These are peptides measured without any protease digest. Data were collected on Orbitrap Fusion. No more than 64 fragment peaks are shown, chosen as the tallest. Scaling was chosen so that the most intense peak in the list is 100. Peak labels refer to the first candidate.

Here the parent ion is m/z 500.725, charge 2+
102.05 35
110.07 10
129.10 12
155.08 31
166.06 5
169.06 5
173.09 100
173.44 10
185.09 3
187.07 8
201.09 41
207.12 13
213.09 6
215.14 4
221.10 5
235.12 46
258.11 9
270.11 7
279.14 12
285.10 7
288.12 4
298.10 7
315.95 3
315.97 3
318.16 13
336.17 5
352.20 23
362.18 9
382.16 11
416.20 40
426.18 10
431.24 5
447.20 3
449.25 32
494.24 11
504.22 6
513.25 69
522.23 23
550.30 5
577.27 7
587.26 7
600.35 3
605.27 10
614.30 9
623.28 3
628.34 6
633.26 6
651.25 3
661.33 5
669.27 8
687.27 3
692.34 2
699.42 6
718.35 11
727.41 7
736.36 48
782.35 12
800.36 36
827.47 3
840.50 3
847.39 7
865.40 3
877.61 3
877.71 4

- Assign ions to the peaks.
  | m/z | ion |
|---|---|
| 173.09 | a(2) |
| 513.25 | y(4) |
| 736.36 | y(7)-CH4SO |
| 201.09 | b(2) |
| 416.20 | y(3) |
| 800.36 | y(7) |
| 102.05 | imm(E) |
| 449.25 | y(4)-CH4SO |
| 352.20 | y(3)-CH4SO |
| 318.16 | int. TPH-H2O |
| 279.14 | y(2) |
| 782.35 | y(7)-H2O |
| 382.16 | int. PHM(ox) |
| 110.07 | imm(H) |
| 258.11 | b(3) |
| 614.30 | y(5) |
| 270.11 | int. GET-H2O |
| 550.30 | y(5)-CH4SO |
| 336.17 | int. TPH |
| 215.14 | y(2)-CH4SO |
| 288.12 | int. GET |
| 865.40 | y(8)-CH4SO |

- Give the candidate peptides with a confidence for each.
  * AEGETPHM(ox)L: very strong

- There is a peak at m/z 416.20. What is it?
  m/z 416.20 is assigned as y(3), that is, the last 3 residues (HML), charge 1+.